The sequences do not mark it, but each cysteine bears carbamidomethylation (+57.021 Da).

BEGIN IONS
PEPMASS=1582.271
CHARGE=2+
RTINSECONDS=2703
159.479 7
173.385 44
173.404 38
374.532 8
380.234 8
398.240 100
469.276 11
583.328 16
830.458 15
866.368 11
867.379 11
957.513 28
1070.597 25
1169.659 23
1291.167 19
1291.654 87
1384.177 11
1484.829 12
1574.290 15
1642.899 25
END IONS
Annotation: 398.240 [y4] | 469.276 [y5] | 583.328 [y6] | 866.368 [b8] | 957.513 [y9] | 1070.597 [y10] | 1169.659 [y11] | 1291.167 [y26^2] | 1484.829 [y14] | 1642.899 [y16]
Best match: FYSGQPAN[Deamidated]GNGGEQLSATN[Deamidated]VVIQFVNAPPGK
Confidence in the match: 0.60
Not ruled out: FYSGQPAN[Deamidated]GN[Deamidated]GGEQLSATNVVIQFVNAPPGK, probability 0.15; FYSGQPANGN[Deamidated]GGEQLSATN[Deamidated]VVIQFVNAPPGK, probability 0.05

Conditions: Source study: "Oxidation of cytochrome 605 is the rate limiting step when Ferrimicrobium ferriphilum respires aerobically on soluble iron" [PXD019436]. Sampled organism(s): Ferrimicrobium acidiphilum DSM 19497. Conditions of this sample: run type: fraction series; strain: DSM 19497; material: cells; fraction: basic reverse phase fraction 02. Digestion protease: trypsin. Spectra from Orbitrap Fusion, fragmentation method HCD.